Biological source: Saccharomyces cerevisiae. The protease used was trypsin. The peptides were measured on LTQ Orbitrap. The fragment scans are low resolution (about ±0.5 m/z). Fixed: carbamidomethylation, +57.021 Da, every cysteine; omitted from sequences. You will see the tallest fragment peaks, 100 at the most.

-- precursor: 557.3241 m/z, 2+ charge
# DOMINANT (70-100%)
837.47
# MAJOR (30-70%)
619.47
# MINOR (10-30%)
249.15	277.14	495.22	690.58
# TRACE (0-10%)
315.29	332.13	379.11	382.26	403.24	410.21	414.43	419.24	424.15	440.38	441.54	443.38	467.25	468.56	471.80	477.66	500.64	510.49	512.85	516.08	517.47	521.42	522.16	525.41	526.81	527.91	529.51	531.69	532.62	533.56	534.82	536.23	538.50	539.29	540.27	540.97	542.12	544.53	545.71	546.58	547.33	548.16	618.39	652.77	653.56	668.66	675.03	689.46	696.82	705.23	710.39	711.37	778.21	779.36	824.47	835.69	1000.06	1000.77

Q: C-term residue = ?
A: Arginine [R].

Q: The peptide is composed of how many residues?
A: The peptide has 9 residues.

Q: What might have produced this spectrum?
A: IYFAPLIDR[+6.0201] 99%

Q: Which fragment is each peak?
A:
* 249.15 = a2
* 277.14 = b2
* 424.15 = b3
* 467.25 = a4
* 495.22 = b4
* 619.47 = y5
* 690.58 = y6
* 837.47 = y7

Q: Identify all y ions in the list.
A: y5, y6 and y7.